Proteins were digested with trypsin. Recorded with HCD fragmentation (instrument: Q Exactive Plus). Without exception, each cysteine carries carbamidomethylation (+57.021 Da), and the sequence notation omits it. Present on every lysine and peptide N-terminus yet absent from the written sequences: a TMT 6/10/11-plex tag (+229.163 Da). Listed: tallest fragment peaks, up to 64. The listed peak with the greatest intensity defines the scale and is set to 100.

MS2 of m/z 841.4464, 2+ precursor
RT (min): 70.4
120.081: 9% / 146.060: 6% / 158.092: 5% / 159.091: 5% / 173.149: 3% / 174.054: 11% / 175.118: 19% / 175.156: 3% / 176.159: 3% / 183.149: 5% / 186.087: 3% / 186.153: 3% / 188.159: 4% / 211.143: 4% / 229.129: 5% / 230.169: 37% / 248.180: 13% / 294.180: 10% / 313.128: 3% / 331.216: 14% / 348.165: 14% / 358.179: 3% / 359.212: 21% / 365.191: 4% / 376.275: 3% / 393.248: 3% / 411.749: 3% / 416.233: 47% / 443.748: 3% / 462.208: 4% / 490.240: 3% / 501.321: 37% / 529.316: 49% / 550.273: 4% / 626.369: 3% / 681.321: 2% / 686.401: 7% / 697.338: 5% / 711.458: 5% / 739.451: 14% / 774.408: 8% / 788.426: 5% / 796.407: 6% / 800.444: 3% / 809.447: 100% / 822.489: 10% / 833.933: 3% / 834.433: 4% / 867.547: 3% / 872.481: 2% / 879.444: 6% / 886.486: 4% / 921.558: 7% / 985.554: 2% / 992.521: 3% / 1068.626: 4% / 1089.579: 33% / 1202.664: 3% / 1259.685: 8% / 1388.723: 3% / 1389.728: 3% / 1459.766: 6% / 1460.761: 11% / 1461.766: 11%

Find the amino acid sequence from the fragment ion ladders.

Precursor m/z 841.4464 at 2+ works out to 1680.878 Da neutral mass.

y series, read from the C-terminus, beginning at water plus a proton (19.018):
y1 175.118: +156.100 = R
y2 365.191: +190.073 = W(+3.99)
y4 550.273: +185.082 = a gap that fits A + N, or G + Q (order open)
y5 697.338: +147.065 = F
y6 796.407: +99.069 = V
Remainder from the last y ion to MH+: 885.48 = a stretch of undetermined residues

b series from the N-terminal end, starting value H+ (1.007):
b1 359.212: +358.205 = E with the terminal +229.16
b2 416.233: +57.021 = G
b3 529.316: +113.083 = L/I
b4 626.369: +97.053 = P
b5 739.451: +113.082 = L/I
b6 886.486: +147.035 = M(+15.99)
b7 985.554: +99.068 = V

What the steps support is EGLPLM(ox)VF<185.082>W(kyn)R; they leave the rest open. Mass does not tell L from I, so L stands for either.

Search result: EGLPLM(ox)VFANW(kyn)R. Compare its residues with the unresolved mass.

AN weighs 185.080, for the gap of 185.082.
Its calculated mass is 1680.886 Da, and the precursor gives 1680.878.

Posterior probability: 0.90
Interpreted peaks:
F immonium 120.08
y1-NH3 158.09
W immonium 159.09
y1 175.12
LP-CO internal 183.15
AN internal 186.09
LP internal 211.14
whole tag 230.17
a1 331.22
y2-NH3 348.17
PLM(ox) internal 358.18
b1 359.21
y2 365.19
b2 416.23
y3-NH3 462.21
a3 501.32
b3 529.32
y4 550.27
b4 626.37
y5 697.34
a5 711.46
b5 739.45
y6 796.41
precursor-CH4SO++ 809.45
b6-CH4SO 822.49
y7-CH4SO 879.44
b6 886.49
b7-CH4SO 921.56
b7 985.55
y8-CH4SO 992.52
b8-CH4SO 1068.63
y9-CH4SO 1089.58
y10-CH4SO 1202.66
y11-CH4SO 1259.69